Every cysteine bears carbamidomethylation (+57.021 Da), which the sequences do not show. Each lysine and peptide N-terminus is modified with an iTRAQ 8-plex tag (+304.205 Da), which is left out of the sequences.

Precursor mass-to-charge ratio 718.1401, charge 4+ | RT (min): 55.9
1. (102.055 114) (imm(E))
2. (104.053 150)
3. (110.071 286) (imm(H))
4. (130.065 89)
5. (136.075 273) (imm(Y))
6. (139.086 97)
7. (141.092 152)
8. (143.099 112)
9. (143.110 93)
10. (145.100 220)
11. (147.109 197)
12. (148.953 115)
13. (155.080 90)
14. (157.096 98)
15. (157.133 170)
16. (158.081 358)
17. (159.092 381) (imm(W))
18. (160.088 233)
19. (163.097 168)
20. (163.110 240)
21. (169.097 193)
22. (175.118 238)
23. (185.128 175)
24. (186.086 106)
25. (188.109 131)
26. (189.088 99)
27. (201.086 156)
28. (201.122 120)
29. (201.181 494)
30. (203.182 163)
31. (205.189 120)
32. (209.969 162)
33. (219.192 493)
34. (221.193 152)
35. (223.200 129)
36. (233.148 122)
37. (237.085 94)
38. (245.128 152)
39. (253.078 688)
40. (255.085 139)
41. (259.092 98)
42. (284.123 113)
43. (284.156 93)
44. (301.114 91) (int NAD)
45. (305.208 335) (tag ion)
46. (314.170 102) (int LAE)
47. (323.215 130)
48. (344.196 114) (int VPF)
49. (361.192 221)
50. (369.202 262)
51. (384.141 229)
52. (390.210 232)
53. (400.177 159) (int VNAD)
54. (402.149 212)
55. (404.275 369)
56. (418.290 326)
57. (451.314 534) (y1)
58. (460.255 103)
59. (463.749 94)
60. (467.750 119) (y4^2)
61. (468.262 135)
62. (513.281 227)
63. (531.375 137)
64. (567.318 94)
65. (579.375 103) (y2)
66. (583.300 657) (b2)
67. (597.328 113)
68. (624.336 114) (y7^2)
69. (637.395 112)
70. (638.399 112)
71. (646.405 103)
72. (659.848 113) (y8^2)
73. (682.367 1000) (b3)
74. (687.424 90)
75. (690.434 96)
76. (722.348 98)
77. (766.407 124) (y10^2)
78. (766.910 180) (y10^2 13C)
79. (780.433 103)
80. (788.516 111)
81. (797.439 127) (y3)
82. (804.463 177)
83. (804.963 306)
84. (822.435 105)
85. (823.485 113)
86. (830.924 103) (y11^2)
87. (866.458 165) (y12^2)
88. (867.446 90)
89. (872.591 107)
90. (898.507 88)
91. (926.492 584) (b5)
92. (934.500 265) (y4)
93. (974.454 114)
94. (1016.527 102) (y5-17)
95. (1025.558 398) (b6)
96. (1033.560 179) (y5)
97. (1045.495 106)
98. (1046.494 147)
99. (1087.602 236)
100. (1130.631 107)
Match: YDVPFVLAEVNADVVHW[+31.9898]QK - 90%
PTMs: dioxidation on W17; Elemental formula: C119[13C]14H201N31[15N]2O37; Share of listed intensity explained: 35%; Bonds covered: 14 of 18; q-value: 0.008; Measured neutral mass: 2868.531 Da

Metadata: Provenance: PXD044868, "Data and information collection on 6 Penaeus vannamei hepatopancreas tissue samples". The specimen is from Penaeus vannamei. Sample conditions: material: hepatopancreas; treatment: white spot syndrome virus infection; time: 12 h post infection. enzyme=trypsin. The measurements were made on Q Exactive HF.